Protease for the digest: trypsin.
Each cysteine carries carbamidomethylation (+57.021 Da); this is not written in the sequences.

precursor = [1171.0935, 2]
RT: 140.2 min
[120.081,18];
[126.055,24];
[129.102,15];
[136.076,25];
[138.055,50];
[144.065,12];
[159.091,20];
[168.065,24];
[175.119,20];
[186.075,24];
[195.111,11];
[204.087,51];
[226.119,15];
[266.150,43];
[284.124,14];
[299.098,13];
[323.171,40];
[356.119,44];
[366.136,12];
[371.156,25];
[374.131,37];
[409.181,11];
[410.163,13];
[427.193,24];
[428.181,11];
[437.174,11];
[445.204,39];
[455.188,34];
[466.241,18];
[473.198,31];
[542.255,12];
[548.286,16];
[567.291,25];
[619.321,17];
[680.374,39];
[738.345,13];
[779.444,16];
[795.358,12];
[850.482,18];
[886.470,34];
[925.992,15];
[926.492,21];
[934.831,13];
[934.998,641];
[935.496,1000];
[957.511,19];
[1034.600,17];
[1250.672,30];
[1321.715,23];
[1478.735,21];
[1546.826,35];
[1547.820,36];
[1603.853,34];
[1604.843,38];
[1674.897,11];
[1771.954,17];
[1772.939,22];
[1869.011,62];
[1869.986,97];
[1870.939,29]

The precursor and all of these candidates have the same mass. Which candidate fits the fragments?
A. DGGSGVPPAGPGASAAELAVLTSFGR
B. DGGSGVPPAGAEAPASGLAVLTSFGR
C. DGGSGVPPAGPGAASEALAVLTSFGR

The answer is C. b and y ions matched in the spectrum: 18 for A, 17 for B and 20 for C.

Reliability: almost certain
Peak identities: imm(F) = 120.081, y1 = 175.119, PAG internal = 226.119, PPA internal = 266.150, b4-H2O = 299.098, PPAG internal = 323.171, b5-H2O = 356.119, b5 = 374.131, a6 = 445.204, b6-H2O = 455.188, y4 = 466.241, b6 = 473.198, y5 = 567.291, y6 = 680.374, b9 = 738.345, y7 = 779.444, b10 = 795.358, y8 = 850.482, y19++ = 886.470, y20-H2O++ = 925.992, y20-NH3++ = 926.492, y20++ = 934.998, y20++ iso1 = 935.496, y10 = 1034.600, y12 = 1250.672, y13 = 1321.715, y16 = 1546.826, y16 iso1 = 1547.820, y17 = 1603.853, y18 = 1674.897, y19 = 1771.954, y20 = 1869.011